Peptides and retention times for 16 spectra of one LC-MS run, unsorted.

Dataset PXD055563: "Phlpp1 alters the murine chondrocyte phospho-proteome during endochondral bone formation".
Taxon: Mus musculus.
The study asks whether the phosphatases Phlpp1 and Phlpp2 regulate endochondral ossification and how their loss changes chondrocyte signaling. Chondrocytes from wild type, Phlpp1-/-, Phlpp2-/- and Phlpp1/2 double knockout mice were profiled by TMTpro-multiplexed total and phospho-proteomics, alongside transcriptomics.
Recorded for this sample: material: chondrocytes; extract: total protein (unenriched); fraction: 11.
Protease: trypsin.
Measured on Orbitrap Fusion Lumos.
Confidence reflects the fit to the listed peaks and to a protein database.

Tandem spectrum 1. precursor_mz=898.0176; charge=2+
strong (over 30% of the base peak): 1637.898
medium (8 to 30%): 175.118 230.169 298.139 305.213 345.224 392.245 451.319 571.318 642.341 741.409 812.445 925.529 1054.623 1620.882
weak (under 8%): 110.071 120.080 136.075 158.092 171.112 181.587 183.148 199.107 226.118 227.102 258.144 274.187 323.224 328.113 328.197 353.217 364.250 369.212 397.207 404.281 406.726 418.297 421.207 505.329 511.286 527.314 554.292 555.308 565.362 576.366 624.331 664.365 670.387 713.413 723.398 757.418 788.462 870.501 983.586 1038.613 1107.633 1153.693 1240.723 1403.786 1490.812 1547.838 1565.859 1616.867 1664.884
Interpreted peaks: 175.118 (y1 +R), 274.187 (y2 +V), 345.224 (y3 +A), 571.318 (y5 +PE), 670.387 (y6 +V), 757.418 (y7 +S), 870.501 (y8 +L), 983.586 (y9 +L), 1054.623 (y10 +A), 1153.693 (y11 +V), 1240.723 (y12 +S), 1403.786 (y13 +Y), 392.245 (b1 +[TMTpro]-S), 555.308 (b2 +Y), 642.341 (b3 +S), 741.409 (b4 +V), 812.445 (b5 +A), 925.529 (b6 +L), 1038.613 (b7 +L), 158.092 (y1-NH3), 328.197 (y3-NH3), 554.292 (y5-NH3), 624.331 (b3-H2O), 723.398 (b4-H2O), 1107.633 (b8-H2O), 364.250 (a1), 527.314 (a2), 713.413 (a4), 171.112 (int VA), 199.107 (int PE-CO), 227.102 (int PE), 258.144 (int SVA), 298.139 (int PEA), 397.207 (int VPEA), 421.207 (int YSVA), 136.075 (imm. Y), 305.213 (intact tag)
Call: [TMTpro]-SYSVALLSVPEAVR
Probability: 0.99
Recorded at 101.9 min

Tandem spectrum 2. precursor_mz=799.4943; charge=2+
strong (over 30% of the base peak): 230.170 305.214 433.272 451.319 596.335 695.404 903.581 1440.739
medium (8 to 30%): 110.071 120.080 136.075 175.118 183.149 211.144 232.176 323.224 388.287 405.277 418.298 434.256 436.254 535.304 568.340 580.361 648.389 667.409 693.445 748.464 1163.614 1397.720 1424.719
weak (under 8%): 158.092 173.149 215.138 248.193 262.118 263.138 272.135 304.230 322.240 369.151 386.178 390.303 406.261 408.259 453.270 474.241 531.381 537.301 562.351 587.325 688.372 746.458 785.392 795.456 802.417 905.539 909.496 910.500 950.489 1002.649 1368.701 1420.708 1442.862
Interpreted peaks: 451.319 (y1 +K[TMTpro]), 580.361 (y2 +E), 693.445 (y3 +I), 903.581 (y5 +PI), 1002.649 (y6 +V), 433.272 (b1 +[TMTpro]-Q), 596.335 (b2 +Y), 695.404 (b3 +V), 905.539 (b5 +PI), 562.351 (y2-H2O), 405.277 (a1), 568.340 (a2), 667.409 (a3), 183.149 (int PI-CO), 211.144 (int PI), 263.138 (int YV), 453.270 (int PIIE), 136.075 (imm. Y), 305.214 (intact tag)
Call: [TMTpro]-QYVPIIEK[TMTpro]
Probability: 0.99
Probably co-isolated: [TMTpro]-ETLFNTLANNR, 2+, precursor 798.94. Ions: 175.118 (y1), 474.241 (y4), 535.304 (b2), 587.325 (y5), 648.389 (b3), 688.372 (y6), 795.456 (b4), 802.417 (y7), 909.496 (b5), 1163.614 (y10)
Recorded at 86.1 min

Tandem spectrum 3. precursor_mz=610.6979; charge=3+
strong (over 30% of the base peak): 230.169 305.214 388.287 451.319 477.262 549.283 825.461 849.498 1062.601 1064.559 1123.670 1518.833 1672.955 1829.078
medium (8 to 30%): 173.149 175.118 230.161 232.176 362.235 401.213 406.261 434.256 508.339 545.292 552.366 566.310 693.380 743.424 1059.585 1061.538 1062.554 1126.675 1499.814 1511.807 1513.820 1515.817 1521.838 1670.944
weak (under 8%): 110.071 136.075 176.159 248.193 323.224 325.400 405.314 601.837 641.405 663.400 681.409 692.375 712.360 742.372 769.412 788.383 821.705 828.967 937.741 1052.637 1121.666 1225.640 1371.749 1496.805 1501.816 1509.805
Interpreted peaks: 451.319 (y1 +K[TMTpro]), 552.366 (y2 +T), 681.409 (y3 +E), 849.498 (y5 +PA), 641.405 (y6 2+ +K[TMTpro]), 434.256 (b1 +[TMTpro]-E), 549.283 (b2 +D), 663.400 (y3-H2O), 406.261 (a1), 305.214 (intact tag)
Call: [TMTpro]-EDK[TMTpro]PAETK[TMTpro]
Probability: 0.99
Recorded at 42.0 min

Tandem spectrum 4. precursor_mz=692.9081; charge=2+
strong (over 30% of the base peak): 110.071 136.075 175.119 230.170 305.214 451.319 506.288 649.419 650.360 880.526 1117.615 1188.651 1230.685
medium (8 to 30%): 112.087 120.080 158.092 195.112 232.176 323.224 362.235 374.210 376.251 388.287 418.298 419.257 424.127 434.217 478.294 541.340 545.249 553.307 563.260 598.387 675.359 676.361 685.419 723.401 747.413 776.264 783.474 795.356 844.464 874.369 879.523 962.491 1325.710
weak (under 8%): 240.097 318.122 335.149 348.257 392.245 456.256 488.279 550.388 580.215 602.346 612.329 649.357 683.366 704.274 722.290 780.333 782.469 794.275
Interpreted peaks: 451.319 (y1 +K[TMTpro]), 598.387 (y2 +F), 685.419 (y3 +S), 782.469 (y4 +P), 879.523 (y5 +P), 362.235 (b1 +[TMTpro]-G), 419.257 (b2 +G), 506.288 (b3 +S), 488.279 (b3-H2O), 478.294 (a3), 120.080 (imm. F), 305.214 (intact tag)
Call: [TMTpro]-GGSPPSFK[TMTpro]
Probability: 0.99
Recorded at 59.8 min

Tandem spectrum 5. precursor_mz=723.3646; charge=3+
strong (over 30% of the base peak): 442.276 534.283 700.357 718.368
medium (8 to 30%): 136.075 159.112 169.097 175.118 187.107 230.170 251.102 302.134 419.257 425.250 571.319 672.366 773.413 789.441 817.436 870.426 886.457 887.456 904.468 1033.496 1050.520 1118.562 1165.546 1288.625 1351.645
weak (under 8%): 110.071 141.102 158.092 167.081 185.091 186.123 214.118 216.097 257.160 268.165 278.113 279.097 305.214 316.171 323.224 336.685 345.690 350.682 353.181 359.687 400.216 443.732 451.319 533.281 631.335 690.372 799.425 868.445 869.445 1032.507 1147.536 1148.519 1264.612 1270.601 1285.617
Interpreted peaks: 175.118 (y1 +R), 442.276 (y4 +PAV), 571.319 (y5 +E), 672.366 (y6 +T), 336.685 (y6 2+), 773.413 (y7 +T), 887.456 (y8 +N), 1050.520 (y9 +Y), 1165.546 (y10 +D), 1264.612 (y11 +V), 1351.645 (y12 +S), 419.257 (b1 +[TMTpro]-N), 534.283 (b2 +D), 631.335 (b3 +P), 718.368 (b4 +S), 817.436 (b5 +V), 904.468 (b6 +S), 1118.562 (b8 +VD), 158.092 (y1-NH3), 257.160 (y2-NH3), 425.250 (y4-NH3), 869.445 (y8-H2O), 870.426 (y8-NH3), 1032.507 (y9-H2O), 1033.496 (y9-NH3), 1147.536 (y10-H2O), 1148.519 (y10-NH3), 700.357 (b4-H2O), 799.425 (b5-H2O), 886.457 (b6-H2O), 690.372 (a4), 789.441 (a5), 141.102 (int PA-CO), 159.112 (int SV-CO), 167.081 (int PS-H2O), 169.097 (int PA), 185.091 (int PS), 187.107 (int SV), 216.097 (int NT), 251.102 (int DY-CO), 268.165 (int PAV), 278.113 (int YN), 279.097 (int DY), 302.134 (int SVD), 136.075 (imm. Y), 305.214 (intact tag)
Call: [TMTpro]-NDPSVSVDYNTTEPAVR
Probability: 0.99
Recorded at 62.8 min

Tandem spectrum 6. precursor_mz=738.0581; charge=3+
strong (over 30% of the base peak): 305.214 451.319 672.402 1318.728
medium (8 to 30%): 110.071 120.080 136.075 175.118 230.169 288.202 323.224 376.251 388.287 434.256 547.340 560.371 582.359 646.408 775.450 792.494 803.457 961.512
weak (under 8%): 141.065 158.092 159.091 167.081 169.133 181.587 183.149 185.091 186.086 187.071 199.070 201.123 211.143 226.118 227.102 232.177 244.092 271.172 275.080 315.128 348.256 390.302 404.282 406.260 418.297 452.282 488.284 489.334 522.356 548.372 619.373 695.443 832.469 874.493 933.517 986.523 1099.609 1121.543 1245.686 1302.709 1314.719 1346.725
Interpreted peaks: 451.319 (y1 +K[TMTpro]), 582.359 (y2 +M), 695.443 (y3 +L), 792.494 (y4 +P), 434.256 (b1 +[TMTpro]-E), 547.340 (b2 +L), 646.408 (b3 +V), 775.450 (b4 +E), 832.469 (b5 +G), 961.512 (b6 +E), 1121.543 (b7 +C[Carbamidomethyl]), 406.260 (a1), 933.517 (a6), 186.086 (int GGA), 275.080 (int C[Carbamidomethyl]GG), 305.214 (intact tag)
Call: [TMTpro]-ELVEGEC[Carbamidomethyl]GGANPLMK[TMTpro]
Probability: 0.99
Recorded at 83.9 min

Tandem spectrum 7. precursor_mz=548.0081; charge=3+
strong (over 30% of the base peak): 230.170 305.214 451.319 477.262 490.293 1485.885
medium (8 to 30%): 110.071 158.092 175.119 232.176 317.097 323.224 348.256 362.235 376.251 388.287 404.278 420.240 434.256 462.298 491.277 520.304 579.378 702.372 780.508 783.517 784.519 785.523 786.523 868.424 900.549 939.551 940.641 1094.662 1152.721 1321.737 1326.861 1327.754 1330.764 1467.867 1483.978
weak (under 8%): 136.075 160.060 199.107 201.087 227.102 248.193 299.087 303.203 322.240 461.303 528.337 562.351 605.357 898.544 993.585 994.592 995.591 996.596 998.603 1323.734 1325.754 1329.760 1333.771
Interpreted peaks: 451.319 (y1 +K[TMTpro]), 940.641 (y3 +GK[TMTpro]), 528.337 (y4 2+ +D), 1152.721 (y5 +P), 376.251 (b1 +[TMTpro]-A), 490.293 (b2 +N), 702.372 (b4 +PD), 348.256 (a1), 462.298 (a2), 605.357 (int DGK[TMTpro]), 305.214 (intact tag)
Call: [TMTpro]-ANPDGK[TMTpro]K[TMTpro]
Probability: 0.99
Recorded at 37.8 min

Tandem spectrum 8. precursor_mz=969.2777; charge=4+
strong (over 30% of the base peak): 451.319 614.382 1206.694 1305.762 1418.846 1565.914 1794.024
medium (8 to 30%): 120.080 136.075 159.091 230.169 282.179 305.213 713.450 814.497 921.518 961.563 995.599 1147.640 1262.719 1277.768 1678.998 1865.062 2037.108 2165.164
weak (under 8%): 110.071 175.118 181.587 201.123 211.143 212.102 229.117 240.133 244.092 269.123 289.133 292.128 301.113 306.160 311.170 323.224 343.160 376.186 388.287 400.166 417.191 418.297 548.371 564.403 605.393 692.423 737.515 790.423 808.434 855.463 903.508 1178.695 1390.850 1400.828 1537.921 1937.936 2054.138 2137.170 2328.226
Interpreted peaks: 451.319 (y1 +K[TMTpro]), 614.382 (y2 +Y), 713.450 (y3 +V), 814.497 (y4 +T), 961.563 (y5 +F), 1147.640 (y6 +W), 855.463 (y11 2+), 737.515 (b1 +[TMTpro]-K[TMTpro]), 995.599 (b3 +EE), 1206.694 (b5 +PN), 1305.762 (b6 +V), 1418.846 (b7 +L), 1565.914 (b8 +F), 1678.998 (b9 +L), 1794.024 (b10 +D), 1865.062 (b11 +A), 2037.108 (b13 +GD), 2165.164 (b14 +Q), 2328.226 (b15 +Y), 1400.828 (b7-H2O), 1178.695 (a5), 1277.768 (a6), 1390.850 (a7), 1537.921 (a8), 2137.170 (a14), 201.123 (int TV), 212.102 (int PN), 229.117 (int LD), 244.092 (int DQ), 292.128 (int QY), 301.113 (int GDQ), 311.170 (int PNV), 376.186 (int FLD), 120.080 (imm. F), 136.075 (imm. Y), 159.091 (imm. W), 305.213 (intact tag)
Call: [TMTpro]-K[TMTpro]EEPNVLFLDAGDQYQGTIWFTVYK[TMTpro]
Probability: 0.99
Recorded at 119.8 min

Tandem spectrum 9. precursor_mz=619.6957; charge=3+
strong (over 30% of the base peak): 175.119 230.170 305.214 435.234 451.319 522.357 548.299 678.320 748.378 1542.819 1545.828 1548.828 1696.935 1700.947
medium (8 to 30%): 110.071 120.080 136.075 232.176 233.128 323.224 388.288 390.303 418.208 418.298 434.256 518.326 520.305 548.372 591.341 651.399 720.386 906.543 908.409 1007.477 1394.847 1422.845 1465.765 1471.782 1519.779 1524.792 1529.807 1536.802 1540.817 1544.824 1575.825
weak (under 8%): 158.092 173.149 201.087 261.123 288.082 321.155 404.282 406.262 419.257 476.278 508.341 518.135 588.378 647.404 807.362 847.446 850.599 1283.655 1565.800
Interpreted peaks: 175.119 (y1 +R), 435.234 (y3 +PY), 678.320 (y6 +GGE), 807.362 (y7 +E), 908.409 (y8 +T), 1007.477 (y9 +V), 720.386 (y10 2+ +K[TMTpro]), 418.298 (b1 +[TMTpro]-L), 850.599 (b2 +K[TMTpro]), 647.404 (b7 2+), 1422.845 (b8 +E), 158.092 (y1-NH3), 321.155 (y2-NH3), 418.208 (y3-NH3), 390.303 (a1), 1394.847 (a8), 136.075 (imm. Y), 305.214 (intact tag)
Call: [TMTpro]-LK[TMTpro]VTEGGEPYR
Probability: 0.99
Recorded at 59.7 min

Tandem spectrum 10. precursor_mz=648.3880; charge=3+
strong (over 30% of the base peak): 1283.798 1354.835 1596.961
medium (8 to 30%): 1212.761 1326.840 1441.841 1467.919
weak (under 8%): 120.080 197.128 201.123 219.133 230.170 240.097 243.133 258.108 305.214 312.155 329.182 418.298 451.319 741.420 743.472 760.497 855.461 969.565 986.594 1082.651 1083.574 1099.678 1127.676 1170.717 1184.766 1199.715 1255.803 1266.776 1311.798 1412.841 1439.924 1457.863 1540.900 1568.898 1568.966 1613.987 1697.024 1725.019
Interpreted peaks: 219.133 (y2 +LS), 760.497 (b4), 986.594 (b6 +PE), 1099.678 (b7 +L), 1212.761 (b8 +L), 1283.798 (b9 +A), 1354.835 (b10 +A), 1467.919 (b11 +I), 1596.961 (b12 +E), 1725.019 (b13 +Q), 201.123 (y2-H2O), 329.182 (y3-H2O), 743.472 (b4-NH3), 969.565 (b6-NH3), 1082.651 (b7-NH3), 1266.776 (b9-NH3), 1184.766 (a8), 1255.803 (a9), 1326.840 (a10), 1439.924 (a11), 1568.966 (a12), 1697.024 (a13), 240.097 (int EQ-H2O), 243.133 (int EL), 258.108 (int EQ), 305.214 (intact tag)
Call: [TMTpro]-SVLRPELLAAIEQLS
Probability: 0.99
Recorded at 122.8 min

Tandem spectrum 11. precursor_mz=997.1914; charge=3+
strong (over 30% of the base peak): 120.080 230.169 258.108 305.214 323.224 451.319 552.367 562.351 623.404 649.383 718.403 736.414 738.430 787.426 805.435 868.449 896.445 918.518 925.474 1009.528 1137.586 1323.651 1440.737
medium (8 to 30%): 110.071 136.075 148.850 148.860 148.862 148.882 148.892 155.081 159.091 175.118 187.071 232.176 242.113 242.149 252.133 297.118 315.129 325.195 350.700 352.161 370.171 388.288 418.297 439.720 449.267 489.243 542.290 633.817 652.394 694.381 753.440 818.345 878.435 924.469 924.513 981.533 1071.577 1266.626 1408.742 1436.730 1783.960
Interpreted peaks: 451.319 (y1 +K[TMTpro]), 552.367 (y2 +T), 623.404 (y3 +A), 738.430 (y4 +D), 924.513 (y5 +W), 1071.577 (y6 +F), 1440.737 (y10), 449.267 (b2 +[TMTpro]-GS), 562.351 (b3 +L), 649.383 (b4 +S), 736.414 (b5 +S), 896.445 (b6 +C[Carbamidomethyl]), 1009.528 (b7 +L), 1137.586 (b8 +Q), 1266.626 (b9 +E), 1323.651 (b10 +G), 1436.730 (b11 +L), 718.403 (b5-H2O), 878.435 (b6-H2O), 868.449 (a6), 981.533 (a7), 1408.742 (a11), 155.081 (int PG), 187.071 (int EG), 242.113 (int PGS), 242.149 (int LQ), 258.108 (int QE), 297.118 (int QEG-H2O), 315.129 (int QEG), 370.171 (int PGSQ), 120.080 (imm. F), 159.091 (imm. W), 305.214 (intact tag)
Call: [TMTpro]-GSLSSC[Carbamidomethyl]LQEGLIPGSQFWDATK[TMTpro]
Probability: 0.99
Recorded at 115.2 min

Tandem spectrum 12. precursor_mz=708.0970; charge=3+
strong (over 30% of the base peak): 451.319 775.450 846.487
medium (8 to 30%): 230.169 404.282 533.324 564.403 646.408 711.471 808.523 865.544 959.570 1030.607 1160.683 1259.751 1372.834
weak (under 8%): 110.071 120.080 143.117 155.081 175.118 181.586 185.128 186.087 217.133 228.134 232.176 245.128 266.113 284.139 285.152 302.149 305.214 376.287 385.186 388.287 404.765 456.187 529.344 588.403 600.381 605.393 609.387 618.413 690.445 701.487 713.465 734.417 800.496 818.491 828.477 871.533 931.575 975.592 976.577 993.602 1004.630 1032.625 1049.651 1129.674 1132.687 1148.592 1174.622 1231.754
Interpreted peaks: 451.319 (y1 +K[TMTpro]), 564.403 (y2 +I), 711.471 (y3 +F), 808.523 (y4 +P), 404.765 (y4 2+), 865.544 (y5 +G), 993.602 (y6 +Q), 404.282 (b1 +[TMTpro]-V), 533.324 (b2 +E), 646.408 (b3 +I), 775.450 (b4 +E), 846.487 (b5 +A), 959.570 (b6 +I), 1030.607 (b7 +A), 1129.674 (b8 +V), 976.577 (y6-NH3), 828.477 (b5-H2O), 376.287 (a1), 618.413 (a3), 818.491 (a5), 931.575 (a6), 155.081 (int GP), 185.128 (int AI), 186.087 (int QG), 217.133 (int PF-CO), 228.134 (int VQ), 245.128 (int PF), 302.149 (int GPF), 120.080 (imm. F), 305.214 (intact tag)
Call: [TMTpro]-VEIEAIAVQGPFIK[TMTpro]
Probability: 0.99
Recorded at 112.3 min

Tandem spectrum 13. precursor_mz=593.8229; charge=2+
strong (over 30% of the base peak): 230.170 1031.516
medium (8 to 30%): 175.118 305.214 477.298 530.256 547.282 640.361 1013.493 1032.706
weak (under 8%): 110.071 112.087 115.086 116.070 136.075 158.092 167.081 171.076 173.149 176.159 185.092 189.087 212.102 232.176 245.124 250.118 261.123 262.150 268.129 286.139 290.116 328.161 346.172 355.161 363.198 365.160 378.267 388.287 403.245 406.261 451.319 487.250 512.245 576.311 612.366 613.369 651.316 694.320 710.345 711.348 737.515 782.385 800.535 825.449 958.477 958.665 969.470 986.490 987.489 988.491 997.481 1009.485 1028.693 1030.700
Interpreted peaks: 175.118 (y1 +R), 262.150 (y2 +S), 363.198 (y3 +T), 547.282 (y5 +PS), 710.345 (y6 +Y), 406.261 (b1 +[TMTpro]-T), 477.298 (b2 +A), 640.361 (b3 +Y), 158.092 (y1-NH3), 245.124 (y2-NH3), 346.172 (y3-NH3), 530.256 (y5-NH3), 378.267 (a1), 612.366 (a3), 268.129 (int PST-H2O), 286.139 (int PST), 112.087 (imm. R-NH3), 136.075 (imm. Y), 305.214 (intact tag)
Call: [TMTpro]-TAYPSTSR
Probability: 0.99
Recorded at 32.6 min

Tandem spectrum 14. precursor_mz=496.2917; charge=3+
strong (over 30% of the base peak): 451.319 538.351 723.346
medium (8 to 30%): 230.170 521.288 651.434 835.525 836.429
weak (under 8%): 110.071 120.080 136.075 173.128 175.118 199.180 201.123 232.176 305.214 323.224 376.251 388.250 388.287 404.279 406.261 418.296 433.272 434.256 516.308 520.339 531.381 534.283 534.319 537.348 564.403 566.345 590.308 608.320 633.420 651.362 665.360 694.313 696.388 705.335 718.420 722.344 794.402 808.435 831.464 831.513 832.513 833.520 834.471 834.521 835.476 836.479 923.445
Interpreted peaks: 451.319 (y1 +K[TMTpro]), 538.351 (y2 +S), 651.434 (y3 +I), 406.261 (b1 +[TMTpro]-T), 521.288 (b2 +D), 608.320 (b3 +S), 723.346 (b4 +D), 836.429 (b5 +I), 520.339 (y2-H2O), 633.420 (y3-H2O), 590.308 (b3-H2O), 705.335 (b4-H2O), 808.435 (a5), 173.128 (int IS-CO), 201.123 (int IS), 305.214 (intact tag)
Call: [TMTpro]-TDSDIISK[TMTpro]
Probability: 0.99
Recorded at 63.4 min

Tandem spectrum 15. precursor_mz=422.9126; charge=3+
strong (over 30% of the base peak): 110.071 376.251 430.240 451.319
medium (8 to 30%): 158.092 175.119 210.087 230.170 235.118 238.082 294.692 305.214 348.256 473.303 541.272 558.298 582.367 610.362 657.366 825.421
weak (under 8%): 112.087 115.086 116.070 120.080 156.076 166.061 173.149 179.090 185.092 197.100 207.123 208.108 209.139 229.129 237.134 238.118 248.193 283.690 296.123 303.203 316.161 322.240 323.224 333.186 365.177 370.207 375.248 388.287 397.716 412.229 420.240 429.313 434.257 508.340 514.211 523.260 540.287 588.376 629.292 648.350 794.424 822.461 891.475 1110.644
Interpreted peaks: 175.119 (y1 +R), 333.186 (y3 +SA), 430.240 (y4 +P), 558.298 (y5 +Q), 657.366 (y6 +V), 794.424 (y7 +H), 397.716 (y7 2+), 891.475 (y8 +P), 376.251 (b1 +[TMTpro]-A), 473.303 (b2 +P), 610.362 (b3 +H), 158.092 (y1-NH3), 229.129 (y2-NH3), 316.161 (y3-NH3), 412.229 (y4-H2O), 540.287 (y5-H2O), 541.272 (y5-NH3), 348.256 (a1), 582.367 (a3), 185.092 (int PS), 207.123 (int PH-CO), 209.139 (int HV-CO), 235.118 (int PH), 237.134 (int HV), 110.071 (imm. H), 112.087 (imm. R-NH3), 305.214 (intact tag)
Call: [TMTpro]-APHVQPSAR
Probability: 0.99
Recorded at 29.4 min

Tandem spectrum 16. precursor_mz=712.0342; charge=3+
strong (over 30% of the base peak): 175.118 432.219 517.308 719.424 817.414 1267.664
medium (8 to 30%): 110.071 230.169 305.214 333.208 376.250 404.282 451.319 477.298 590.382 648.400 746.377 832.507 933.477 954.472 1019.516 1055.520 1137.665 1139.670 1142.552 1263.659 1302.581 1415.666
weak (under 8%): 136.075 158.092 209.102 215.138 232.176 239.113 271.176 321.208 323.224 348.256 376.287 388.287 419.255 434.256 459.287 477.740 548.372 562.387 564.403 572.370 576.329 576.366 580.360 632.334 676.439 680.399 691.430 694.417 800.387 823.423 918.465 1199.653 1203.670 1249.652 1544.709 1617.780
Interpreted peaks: 175.118 (y1 +R), 517.308 (y5), 632.334 (y6 +D), 746.377 (y7 +N), 817.414 (y8 +A), 954.472 (y9 +H), 477.740 (y9 2+), 1055.520 (y10 +T), 1142.552 (y11 +S), 1302.581 (y12 +C[Carbamidomethyl]), 1415.666 (y13 +L), 1544.709 (y14 +E), 376.250 (b1 +[TMTpro]-A), 477.298 (b2 +T), 590.382 (b3 +I), 719.424 (b4 +E), 832.507 (b5 +L), 1617.780 (b12), 158.092 (y1-NH3), 271.176 (y2-NH3), 800.387 (y8-NH3), 459.287 (b2-H2O), 572.370 (b3-H2O), 348.256 (a1), 562.387 (a3), 691.430 (a4), 209.102 (int HA), 215.138 (int TI), 239.113 (int TH), 110.071 (imm. H), 305.214 (intact tag)
Call: [TMTpro]-ATIELC[Carbamidomethyl]STHANDASALR
Probability: 0.99
Recorded at 63.8 min